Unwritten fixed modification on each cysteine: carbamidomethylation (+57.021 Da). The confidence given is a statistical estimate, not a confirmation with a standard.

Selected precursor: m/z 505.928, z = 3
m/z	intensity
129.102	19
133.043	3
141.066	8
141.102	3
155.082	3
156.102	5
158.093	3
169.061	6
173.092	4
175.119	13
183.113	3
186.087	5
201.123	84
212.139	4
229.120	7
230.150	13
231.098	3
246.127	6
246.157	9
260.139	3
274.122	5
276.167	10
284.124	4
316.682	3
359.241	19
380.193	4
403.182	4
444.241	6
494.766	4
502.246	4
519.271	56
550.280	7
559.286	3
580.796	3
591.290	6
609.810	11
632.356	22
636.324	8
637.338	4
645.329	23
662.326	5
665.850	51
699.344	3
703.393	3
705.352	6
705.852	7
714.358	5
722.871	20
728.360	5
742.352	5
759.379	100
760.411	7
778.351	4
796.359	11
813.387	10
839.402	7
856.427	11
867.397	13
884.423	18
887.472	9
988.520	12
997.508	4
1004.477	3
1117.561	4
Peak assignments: imm. C(cam) 133.04; a2 158.09; b2-NH3 169.06; y1 175.12; b2 186.09; internal LC-CO 246.13; y2 246.16; y4 2+ 260.14; internal LC 274.12; y5 2+ 316.68; y3 359.24; y4-NH3 502.25; y4 519.27; y10 2+ 580.80; y5 632.36; y11 2+ 637.34; b13-H2O 2+ 662.33; y12 2+ 665.85; y6 703.39; y13-NH3 2+ 714.36; y13 2+ 722.87; y7 760.41; b8-NH3 796.36; b8 813.39; a9 856.43; b9-NH3 867.40; b9 884.42; b10 997.51; y9 1004.48
Proposed sequence: ANGLRDEGALCLAR - very strong
PTMs: only the fixed ones
Formula: C61H106N22O21S
Calculated monoisotopic mass: 1514.7624 Da
Bonds covered: 12 of 13
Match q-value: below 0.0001
Species: Pisum sativum
Precursor neutral mass: 1514.762 Da
Residues the ladder does not order: D6-E7
Probable co-eluting peptide: DIATETKPAWETR (3+, m/z 506.59): b2 229.12; y2 276.17; y4 591.29; y6 759.38; y7 887.47; y8 988.52; y9 1117.56

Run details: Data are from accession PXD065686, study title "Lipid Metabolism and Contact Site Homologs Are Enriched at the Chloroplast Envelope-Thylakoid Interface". Biological source: Lathyrus oleraceus. Sample details: material: chloroplast membrane fraction; extract: sucrose gradient membrane fraction, in-gel tryptic digest. Cleaved with trypsin. These spectra were measured on Orbitrap Eclipse.